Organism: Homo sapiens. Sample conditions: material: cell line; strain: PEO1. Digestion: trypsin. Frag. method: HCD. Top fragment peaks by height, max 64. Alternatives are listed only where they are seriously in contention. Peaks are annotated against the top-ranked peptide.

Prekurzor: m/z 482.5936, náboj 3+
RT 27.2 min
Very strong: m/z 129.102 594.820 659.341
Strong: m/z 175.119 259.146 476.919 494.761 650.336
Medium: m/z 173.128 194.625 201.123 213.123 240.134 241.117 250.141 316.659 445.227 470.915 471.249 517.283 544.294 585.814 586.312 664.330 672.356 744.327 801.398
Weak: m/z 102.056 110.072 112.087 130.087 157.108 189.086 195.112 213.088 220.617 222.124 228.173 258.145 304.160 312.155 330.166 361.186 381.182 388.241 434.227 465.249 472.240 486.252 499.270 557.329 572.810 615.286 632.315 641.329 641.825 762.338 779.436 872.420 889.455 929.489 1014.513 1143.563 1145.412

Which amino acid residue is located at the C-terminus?
Arginine [R].

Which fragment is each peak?
y_1 = 175.12; y_3 = 388.24; y_3²⁺ = 194.63; y_4 = 517.28; y_4²⁺ = 259.15; y_5 = 632.32; y_5²⁺ = 316.66; y_6²⁺ = 381.18; y_7 = 889.46; y_7²⁺ = 445.23; y_8²⁺ = 494.76; y_9²⁺ = 544.29; y_10²⁺ = 594.82; y_11²⁺ = 659.34; b_2 = 258.15; b_5 = 557.33; b_8 = 929.49; b_8²⁺ = 465.25; y_1-H2O = 157.11; y_4-H2O = 499.27; y_4-H2O²⁺ = 250.14; y_5-NH3 = 615.29; y_6-NH3 = 744.33; y_7-NH3 = 872.42; y_8-NH3²⁺ = 486.25; y_10-H2O²⁺ = 585.81; y_10-NH3²⁺ = 586.31; y_11-H2O²⁺ = 650.34; b_2-H2O = 240.13; b_2-NH3 = 241.12; precursor-NH3³⁺ = 476.92; int TV-CO = 173.13; int TV = 201.12; int ETV-H2O = 312.16; int ETV = 330.17; int VKED = 472.24; immonium E = 102.06; immonium R-NH3 = 112.09

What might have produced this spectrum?
KETVVKEDEGRR (high, 99%)

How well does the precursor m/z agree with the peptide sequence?
The calculated value is m/z 482.5951, and the resulting error is -3.1 ppm.

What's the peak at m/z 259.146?
m/z 259.146 is assigned as y_4²⁺, that is, the last 4 residues (EGRR), charge 2+.

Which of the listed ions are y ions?
y1, y3, y4, y5, y6, y7, y8, y9, y10 and y11.

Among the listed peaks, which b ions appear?
b2, b5 and b8.